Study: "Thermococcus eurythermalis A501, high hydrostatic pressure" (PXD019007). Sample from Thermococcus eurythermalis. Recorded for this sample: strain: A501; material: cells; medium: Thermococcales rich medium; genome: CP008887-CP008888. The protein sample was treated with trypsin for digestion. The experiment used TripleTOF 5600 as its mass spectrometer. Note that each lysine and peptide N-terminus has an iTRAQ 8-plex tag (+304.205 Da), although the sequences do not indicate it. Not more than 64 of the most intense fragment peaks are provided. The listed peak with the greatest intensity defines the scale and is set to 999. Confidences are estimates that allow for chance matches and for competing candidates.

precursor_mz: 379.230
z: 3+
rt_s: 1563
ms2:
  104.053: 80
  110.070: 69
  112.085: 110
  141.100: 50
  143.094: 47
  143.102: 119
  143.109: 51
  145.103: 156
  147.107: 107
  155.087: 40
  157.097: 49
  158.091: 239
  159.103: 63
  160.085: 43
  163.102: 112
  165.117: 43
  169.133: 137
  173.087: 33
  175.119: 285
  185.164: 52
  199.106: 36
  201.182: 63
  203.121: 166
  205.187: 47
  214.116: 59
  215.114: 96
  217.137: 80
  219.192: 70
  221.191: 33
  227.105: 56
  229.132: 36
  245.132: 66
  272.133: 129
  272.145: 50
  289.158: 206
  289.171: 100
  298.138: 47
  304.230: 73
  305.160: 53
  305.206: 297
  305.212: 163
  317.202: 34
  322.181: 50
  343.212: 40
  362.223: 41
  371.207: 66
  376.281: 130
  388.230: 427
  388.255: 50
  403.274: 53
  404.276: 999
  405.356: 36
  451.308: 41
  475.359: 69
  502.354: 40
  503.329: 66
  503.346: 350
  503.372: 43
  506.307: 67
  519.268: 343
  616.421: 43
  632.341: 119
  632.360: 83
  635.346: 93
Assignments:
y1	175.119
y4	506.307
y5	635.346
b1	404.276
y1-NH3	158.091
y2-NH3	305.160
a1	376.281
int PEA	298.138
immonium R-NH3	112.085
intact tag	305.212
Sequence: VPEAIFR
Posterior probability: 0.95
Mods: only the fixed ones
Formula: C46[13C]7H86N13[15N]O13
Calculated monoisotopic mass: 1134.6704 Da
Taxon: Thermococcus eurythermalis
Measured neutral mass: 1134.668 Da